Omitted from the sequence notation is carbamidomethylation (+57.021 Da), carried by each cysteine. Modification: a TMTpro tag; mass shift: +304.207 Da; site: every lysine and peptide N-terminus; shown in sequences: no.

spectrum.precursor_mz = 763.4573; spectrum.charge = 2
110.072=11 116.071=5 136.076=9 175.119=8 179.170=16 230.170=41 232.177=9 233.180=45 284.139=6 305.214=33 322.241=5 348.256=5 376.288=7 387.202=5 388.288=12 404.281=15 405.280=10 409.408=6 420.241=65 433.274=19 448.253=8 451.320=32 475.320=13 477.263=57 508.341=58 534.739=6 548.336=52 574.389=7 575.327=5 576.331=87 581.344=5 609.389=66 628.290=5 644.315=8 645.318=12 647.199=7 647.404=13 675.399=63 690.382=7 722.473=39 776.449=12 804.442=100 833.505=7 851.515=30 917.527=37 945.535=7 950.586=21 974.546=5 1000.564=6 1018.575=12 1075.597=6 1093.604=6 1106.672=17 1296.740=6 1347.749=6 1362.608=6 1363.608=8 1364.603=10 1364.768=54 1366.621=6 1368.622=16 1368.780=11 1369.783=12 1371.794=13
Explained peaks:
- tag ion, 305.214
- b1, 420.241
- y1, 451.320
- b2, 477.263
- y2, 508.341
- a3, 548.336
- b3, 576.331
- y3, 609.389
- a4, 647.404
- b4, 675.399
- y4, 722.473
- a5, 776.449
- b5, 804.442
- y5-H2O, 833.505
- y5, 851.515
- b6, 917.527
- y6, 950.586
- b7-H2O, 1000.564
- b7, 1018.575
- b8, 1075.597
- y8, 1106.672
Possible peptides:
1) DGVVEITGK | 0.99
Modified residues: only the fixed ones | Calculated mass: 1524.9009 Da | Explained intensity: 63% | Bond coverage: 8 of 8 | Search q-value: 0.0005 | Organism: Homo sapiens | Neutral mass: 1524.900 Da | Order not shown by the fragments: none

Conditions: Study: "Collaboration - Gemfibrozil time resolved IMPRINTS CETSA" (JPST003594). Species sampled: Homo sapiens. Recorded for this sample: strain: PC3; fraction: 8. For digestion, trypsin was used. The fragmentation method was HCD, and the measurements were made on Q Exactive.